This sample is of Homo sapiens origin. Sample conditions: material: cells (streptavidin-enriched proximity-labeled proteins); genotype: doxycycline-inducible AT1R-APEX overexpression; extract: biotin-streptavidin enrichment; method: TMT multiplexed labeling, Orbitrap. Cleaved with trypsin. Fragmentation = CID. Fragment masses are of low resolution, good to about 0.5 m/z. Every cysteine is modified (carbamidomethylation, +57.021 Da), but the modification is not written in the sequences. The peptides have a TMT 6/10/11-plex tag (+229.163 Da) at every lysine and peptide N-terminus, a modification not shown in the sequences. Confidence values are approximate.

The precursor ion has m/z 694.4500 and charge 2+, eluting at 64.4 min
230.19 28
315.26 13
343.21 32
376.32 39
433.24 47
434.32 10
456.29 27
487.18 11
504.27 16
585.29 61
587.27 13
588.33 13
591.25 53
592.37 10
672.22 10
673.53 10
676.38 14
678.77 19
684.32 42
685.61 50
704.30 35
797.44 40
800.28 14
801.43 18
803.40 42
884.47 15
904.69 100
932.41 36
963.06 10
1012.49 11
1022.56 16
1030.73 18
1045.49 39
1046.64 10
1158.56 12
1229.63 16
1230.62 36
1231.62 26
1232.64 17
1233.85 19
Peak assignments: 376.32 = y1 | 932.41 = y6 | 1045.49 = y7 | 343.21 = b1 | 456.29 = b2 | 800.28 = b5 | 1012.49 = b7 | 315.26 = a1 | 685.61 = p-18^2 | 1046.64 = y7 isotope
What it could be: {"LITQDLVK": "95%"}
Modified residues: only the fixed ones; Formula: C58[13C]8H116N12[15N]2O17; Monoisotopic mass: 1386.8852 Da; Precursor error: +0.2 ppm; Explained intensity: 26%; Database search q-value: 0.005; Source protein: Melanoma-associated antigen B3 (MAGEB3, O15480); Neutral mass: 1386.885 Da; Residues whose order the peaks leave open: T3-D5, L6-V7